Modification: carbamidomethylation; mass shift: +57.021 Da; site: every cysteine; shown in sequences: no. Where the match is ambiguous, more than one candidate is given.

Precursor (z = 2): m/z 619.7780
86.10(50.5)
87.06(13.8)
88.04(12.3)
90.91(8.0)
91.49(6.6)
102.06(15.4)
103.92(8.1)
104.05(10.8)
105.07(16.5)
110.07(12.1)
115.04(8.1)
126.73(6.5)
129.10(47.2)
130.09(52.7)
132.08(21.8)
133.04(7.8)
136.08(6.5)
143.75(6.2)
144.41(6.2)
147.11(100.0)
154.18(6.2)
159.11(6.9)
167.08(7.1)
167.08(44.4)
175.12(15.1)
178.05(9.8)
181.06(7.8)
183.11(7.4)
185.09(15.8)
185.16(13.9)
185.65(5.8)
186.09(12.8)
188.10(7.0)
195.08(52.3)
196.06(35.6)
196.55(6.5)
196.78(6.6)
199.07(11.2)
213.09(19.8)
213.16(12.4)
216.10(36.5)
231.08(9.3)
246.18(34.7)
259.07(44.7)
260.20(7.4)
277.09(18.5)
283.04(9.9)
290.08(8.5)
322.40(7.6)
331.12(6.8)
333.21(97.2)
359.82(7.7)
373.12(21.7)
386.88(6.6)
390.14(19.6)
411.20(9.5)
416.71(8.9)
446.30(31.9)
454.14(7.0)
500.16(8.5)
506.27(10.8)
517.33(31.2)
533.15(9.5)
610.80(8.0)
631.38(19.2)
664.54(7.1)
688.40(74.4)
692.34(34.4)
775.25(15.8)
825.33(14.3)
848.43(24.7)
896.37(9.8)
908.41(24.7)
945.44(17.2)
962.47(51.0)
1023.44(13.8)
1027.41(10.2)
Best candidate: EM(ox)NCGNALSVK
Chance of being right: 99%
Formula: C48H83N15O19S2; Calculated mass: 1237.5431 Da; Backbone bonds with an ion: 9 of 10; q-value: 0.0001; Order not shown by the fragments: E1-M2
Fragment matches:
- 86.10: L/I immonium
- 87.06: N immonium
- 102.06: a1
- 104.05: M immonium
- 129.10: y1-18
- 130.09: y1-17
- 133.04: C(cam) immonium
- 147.11: y1
- 186.09: internal NA
- 213.09: b2-64
- 246.18: y2
- 259.07: b2-18
- 277.09: b2
- 333.21: y3
- 373.12: b3-18
- 446.30: y4
- 517.33: y5
- 533.15: b4-18
- 631.38: y6
- 688.40: y7
- 775.25: b7-18
- 848.43: y8
- 945.44: y9-17
- 962.47: y9

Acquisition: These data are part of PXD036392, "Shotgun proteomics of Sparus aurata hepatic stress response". Derived from Sparus aurata. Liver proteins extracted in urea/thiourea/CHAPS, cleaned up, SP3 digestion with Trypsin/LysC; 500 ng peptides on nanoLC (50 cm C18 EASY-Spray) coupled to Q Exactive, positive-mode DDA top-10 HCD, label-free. Conditions of this sample: material: liver; trial: net handling; time: 45 days. Peptides were produced with trypsin as the protease. Note that the instrument was Q Exactive.